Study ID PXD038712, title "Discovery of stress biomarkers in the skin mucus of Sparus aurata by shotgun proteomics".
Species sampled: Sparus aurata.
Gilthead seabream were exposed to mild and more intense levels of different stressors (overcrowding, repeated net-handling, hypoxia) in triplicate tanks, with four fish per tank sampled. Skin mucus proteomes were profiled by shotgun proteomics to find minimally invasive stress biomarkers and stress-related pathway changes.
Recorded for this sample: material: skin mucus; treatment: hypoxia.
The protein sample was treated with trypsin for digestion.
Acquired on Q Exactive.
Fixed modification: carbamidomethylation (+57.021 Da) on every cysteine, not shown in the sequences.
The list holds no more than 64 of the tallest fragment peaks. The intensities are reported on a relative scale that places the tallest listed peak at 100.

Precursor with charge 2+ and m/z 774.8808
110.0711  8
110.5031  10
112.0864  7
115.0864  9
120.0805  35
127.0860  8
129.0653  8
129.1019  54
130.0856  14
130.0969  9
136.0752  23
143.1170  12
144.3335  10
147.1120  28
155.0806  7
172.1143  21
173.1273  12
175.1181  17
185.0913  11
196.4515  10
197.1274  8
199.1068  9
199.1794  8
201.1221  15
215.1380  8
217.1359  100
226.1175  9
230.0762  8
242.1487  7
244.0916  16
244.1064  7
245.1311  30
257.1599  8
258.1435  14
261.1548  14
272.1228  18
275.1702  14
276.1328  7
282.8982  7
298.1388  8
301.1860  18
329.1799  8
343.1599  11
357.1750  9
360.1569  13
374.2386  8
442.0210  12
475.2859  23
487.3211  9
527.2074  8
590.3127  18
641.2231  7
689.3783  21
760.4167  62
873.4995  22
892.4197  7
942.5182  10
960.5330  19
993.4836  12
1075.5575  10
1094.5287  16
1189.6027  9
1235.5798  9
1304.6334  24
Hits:
* MLDNDSIAVDSIQK (confidence 0.99)
Mods: none
Explained intensity: 55%
Bond coverage: 11 of 13
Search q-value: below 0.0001
Source protein: CCR4-NOT transcription complex subunit 3 (CNOT3, A0A671XJ02)
Protein's organism: Sparus aurata
Precursor neutral mass: 1547.747 Da
Stretches of unproven order: M1-L2, S11-I12
Peaks accounted for: y1 = 147.1120, y2 = 275.1702, y4 = 475.2859, y5 = 590.3127, y6 = 689.3783, y7 = 760.4167, y8 = 873.4995, y9 = 960.5330, y10 = 1075.5575, y11 = 1189.6027, y12 = 1304.6334, b2 = 245.1311, b3 = 360.1569, y1-H2O = 129.1019, y1-NH3 = 130.0856, y2-H2O = 257.1599, y2-NH3 = 258.1435, y9-H2O = 942.5182, a2 = 217.1359, SI-CO internal = 173.1273, SI internal = 201.1221, DN internal = 230.0762, IQ internal = 242.1487, SIQ internal = 329.1799
Further peaks fit a co-eluting peptide: VDGALTCCSVLINK (2+), giving y2 = 261.1548, b3 = 272.1228, b4 = 343.1599, y3 = 374.2386, y4 = 487.3211, y8 = 993.4836, y9 = 1094.5287